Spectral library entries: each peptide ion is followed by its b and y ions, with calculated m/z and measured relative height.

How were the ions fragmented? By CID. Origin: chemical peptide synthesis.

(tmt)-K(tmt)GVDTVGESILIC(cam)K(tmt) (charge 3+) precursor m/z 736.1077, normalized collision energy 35
(322.728 2) = b(2)^2
(325.199 2) = y(3)^2
(372.263 2) = b(3)^2
(376.276 27) = y(1)
(381.741 2) = y(4)^2
(429.776 39) = b(4)^2
(480.300 10) = b(5)^2
(529.834 16) = b(6)^2
(536.306 52) = y(2)
(558.345 6) = b(7)^2
(574.831 2) = y(8)^2
(587.428 2) = b(1)
(622.866 39) = b(8)^2
(624.365 1) = y(9)^2
(644.450 2) = b(2)
(649.390 48) = y(3)
(666.382 60) = b(9)^2
(674.889 1) = y(10)^2
(722.924 38) = b(10)^2
(743.518 10) = b(3)
(762.474 46) = y(4)
(779.466 100) = b(11)^2
(810.447 2) = y(13)^2
(836.008 41) = b(12)^2
(858.545 3) = b(4)
(875.559 10) = y(5)
(916.024 12) = b(13)^2
(962.591 12) = y(6)
(1058.661 2) = b(6)
(1091.633 2) = y(7)
(1148.655 8) = y(8)
(1244.725 1) = b(8)
(1348.771 8) = y(10)
(1557.925 1) = b(11)

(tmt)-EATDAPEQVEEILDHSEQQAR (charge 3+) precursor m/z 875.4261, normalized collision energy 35
(359.213 3) = b(1)
(359.678 5) = y(6)^2
(531.298 1) = b(3)
(718.348 100) = y(6)
(727.847 4) = y(12)^2
(777.381 2) = y(13)^2
(855.407 54) = y(7)
(905.932 2) = y(15)^2
(943.457 19) = b(7)
(954.458 29) = y(16)^2
(970.434 46) = y(8)
(1047.490 1) = y(18)^2
(1071.516 26) = b(8)
(1083.518 39) = y(9)
(1126.032 7) = b(18)^2
(1170.584 15) = b(9)
(1190.061 6) = b(19)^2
(1196.602 12) = y(10)
(1299.627 8) = b(10)
(1325.644 8) = y(11)
(1428.669 11) = b(11)
(1454.687 10) = y(12)
(1541.753 5) = b(12)
(1553.755 3) = y(13)
(1654.837 4) = b(13)
(1769.864 9) = b(14)

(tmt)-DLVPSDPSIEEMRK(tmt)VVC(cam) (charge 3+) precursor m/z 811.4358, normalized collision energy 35
(345.197 12) = b(1)
(458.281 18) = b(2)
(511.296 9) = y(6)^2
(557.350 37) = b(3)
(575.817 7) = y(7)^2
(734.443 4) = y(4)
(740.397 1) = y(10)^2
(741.434 1) = b(5)
(788.923 100) = y(11)^2
(846.437 1) = y(12)^2
(849.932 4) = b(13)^2
(856.461 76) = b(6)
(938.479 35) = y(14)^2
(988.013 7) = y(15)^2
(1021.585 1) = y(6)
(1044.555 9) = y(16)^2

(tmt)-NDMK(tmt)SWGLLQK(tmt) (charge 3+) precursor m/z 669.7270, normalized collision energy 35
(344.213 7) = b(1)
(376.276 22) = y(1)
(459.240 46) = b(2)
(474.273 9) = b(4)^2
(487.305 8) = y(6)^2
(504.334 32) = y(2)
(517.789 13) = b(5)^2
(590.281 5) = b(3)
(610.829 16) = b(6)^2
(617.418 33) = y(3)
(639.339 41) = b(7)^2
(695.881 51) = b(8)^2
(709.450 8) = y(8)^2
(730.502 12) = y(4)
(752.423 38) = b(9)^2
(774.970 100) = y(9)^2
(787.524 30) = y(5)
(816.453 26) = b(10)^2
(832.484 14) = y(10)^2
(947.538 1) = b(4)
(973.603 8) = y(6)
(1034.570 1) = b(5)
(1060.635 8) = y(7)
(1390.755 3) = b(8)

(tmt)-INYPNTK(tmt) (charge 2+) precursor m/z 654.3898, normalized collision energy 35
(343.254 22) = b(1)
(344.713 5) = y(4)^2
(376.276 12) = y(1)
(457.297 37) = b(2)
(477.323 9) = y(2)
(591.366 7) = y(3)
(620.361 50) = b(3)
(688.419 100) = y(4)
(717.413 1) = b(4)
(831.456 6) = b(5)
(851.482 25) = y(5)
(932.504 5) = b(6)
(965.525 55) = y(6)

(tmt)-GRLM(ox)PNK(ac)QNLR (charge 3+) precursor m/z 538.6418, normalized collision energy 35
(175.119 26) = y(1)
(222.150 12) = b(2)^2
(265.656 5) = y(4)^2
(278.692 7) = b(3)^2
(287.192 11) = b(1)
(288.203 8) = y(2)
(350.709 7) = y(5)^2
(352.210 12) = b(4)^2
(400.736 5) = b(5)^2
(402.246 18) = y(3)
(407.730 4) = y(6)^2
(443.293 20) = b(2)
(456.257 47) = y(7)^2
(457.758 17) = b(6)^2
(530.305 51) = y(4)
(542.810 7) = b(7)^2
(556.377 11) = b(3)
(586.316 9) = y(9)^2
(606.840 24) = b(8)^2
(663.861 100) = b(9)^2
(700.410 24) = y(5)
(703.412 6) = b(4)
(720.403 88) = b(10)^2
(800.465 1) = b(5)
(814.453 7) = y(6)
(911.506 34) = y(7)
(914.508 6) = b(6)
(1058.541 1) = y(8)
(1171.625 2) = y(9)

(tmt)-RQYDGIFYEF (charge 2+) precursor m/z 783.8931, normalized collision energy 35
(386.271 2) = b(1)
(425.224 4) = b(5)^2
(458.192 2) = y(3)
(481.766 8) = b(6)^2
(555.301 26) = b(7)^2
(605.261 1) = y(4)
(636.832 30) = b(8)^2
(677.393 3) = b(3)
(701.354 100) = b(9)^2
(775.366 9) = y(6)
(792.420 33) = b(4)
(849.442 3) = b(5)
(962.526 11) = b(6)
(1109.594 14) = b(7)
(1272.657 5) = b(8)
(1401.700 1) = b(9)

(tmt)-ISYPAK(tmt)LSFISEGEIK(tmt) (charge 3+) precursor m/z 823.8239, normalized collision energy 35
(343.254 18) = b(1)
(376.276 26) = y(1)
(402.737 2) = y(5)^2
(430.286 18) = b(2)
(489.360 29) = y(2)
(559.852 31) = b(6)^2
(576.329 4) = y(8)^2
(593.350 21) = b(3)
(616.394 35) = b(7)^2
(618.402 9) = y(3)
(619.845 2) = y(9)^2
(659.910 52) = b(8)^2
(675.424 53) = y(4)
(676.387 11) = y(10)^2
(690.402 2) = b(4)
(733.445 86) = b(9)^2
(761.440 7) = b(5)
(789.987 95) = b(10)^2
(804.466 24) = y(5)
(833.503 12) = b(11)^2
(855.016 12) = y(11)^2
(890.535 9) = y(12)^2
(891.498 75) = y(6)
(898.024 34) = b(12)^2
(926.535 20) = b(13)^2
(939.061 65) = y(13)^2
(991.056 79) = b(14)^2
(1004.583 28) = y(7)
(1020.593 31) = y(14)^2
(1047.598 25) = b(15)^2
(1064.109 100) = y(15)^2
(1118.697 2) = b(6)
(1151.651 16) = y(8)
(1231.781 1) = b(7)
(1238.683 21) = y(9)
(1318.813 2) = b(8)
(1351.767 12) = y(10)
(1465.882 2) = b(9)
(1578.966 2) = b(10)
(1665.998 1) = b(11)

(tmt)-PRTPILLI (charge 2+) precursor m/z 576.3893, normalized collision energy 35
(245.186 7) = y(2)
(397.758 8) = b(5)^2
(454.300 79) = b(6)^2
(483.324 2) = b(2)
(510.842 100) = b(7)^2
(794.509 14) = b(5)
(907.593 37) = b(6)
(1020.677 7) = b(7)

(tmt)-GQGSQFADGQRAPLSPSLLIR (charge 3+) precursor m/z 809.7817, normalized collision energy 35
(415.250 2) = b(2)
(559.304 1) = b(4)
(601.403 1) = y(5)
(611.885 2) = y(11)^2
(675.914 1) = y(12)^2
(681.342 10) = b(11)^2
(687.362 5) = b(5)
(698.456 4) = y(6)
(704.425 100) = y(13)^2
(716.860 4) = b(12)^2
(761.939 2) = y(14)^2
(785.488 3) = y(7)
(797.457 2) = y(15)^2
(821.929 2) = b(14)^2
(834.431 2) = b(6)
(865.445 6) = b(15)^2
(870.991 1) = y(16)^2
(898.572 2) = y(8)
(905.468 4) = b(7)
(935.021 7) = y(17)^2
(957.487 4) = b(17)^2
(978.537 14) = y(18)^2
(995.625 10) = y(9)
(1007.047 3) = y(19)^2
(1014.029 6) = b(18)^2
(1020.495 39) = b(8)
(1066.662 6) = y(10)
(1070.571 10) = b(19)^2
(1071.077 3) = y(20)^2
(1077.516 1) = b(9)
(1127.113 10) = b(20)^2
(1205.575 1) = b(10)